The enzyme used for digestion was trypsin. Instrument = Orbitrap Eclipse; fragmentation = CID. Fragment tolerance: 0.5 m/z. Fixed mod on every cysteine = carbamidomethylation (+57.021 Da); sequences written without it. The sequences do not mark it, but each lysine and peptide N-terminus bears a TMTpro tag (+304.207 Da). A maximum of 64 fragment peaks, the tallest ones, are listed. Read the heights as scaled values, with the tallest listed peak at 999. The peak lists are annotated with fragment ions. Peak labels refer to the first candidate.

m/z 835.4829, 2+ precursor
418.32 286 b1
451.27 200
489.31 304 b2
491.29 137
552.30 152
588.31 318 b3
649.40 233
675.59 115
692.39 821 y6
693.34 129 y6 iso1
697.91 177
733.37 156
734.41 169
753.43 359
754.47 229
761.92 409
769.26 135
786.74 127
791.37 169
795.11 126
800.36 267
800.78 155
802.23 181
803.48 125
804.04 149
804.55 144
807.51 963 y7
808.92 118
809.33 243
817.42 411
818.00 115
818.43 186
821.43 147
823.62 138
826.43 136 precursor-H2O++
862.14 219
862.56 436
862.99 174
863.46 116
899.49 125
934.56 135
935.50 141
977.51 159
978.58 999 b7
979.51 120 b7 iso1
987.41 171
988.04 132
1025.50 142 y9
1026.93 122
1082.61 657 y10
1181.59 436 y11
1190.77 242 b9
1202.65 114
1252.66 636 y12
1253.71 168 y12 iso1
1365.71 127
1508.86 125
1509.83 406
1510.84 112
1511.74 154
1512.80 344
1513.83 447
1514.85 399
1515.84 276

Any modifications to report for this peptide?
None.

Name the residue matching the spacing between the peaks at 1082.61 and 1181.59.
Between the peaks lies a gap of 98.98, matching valine (V), for which the residue mass is 99.07.

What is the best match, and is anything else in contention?
LAVGFADLVGFTR
Certainty: confident, 99%

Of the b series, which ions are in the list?
b1, b2, b3, b7 and b9.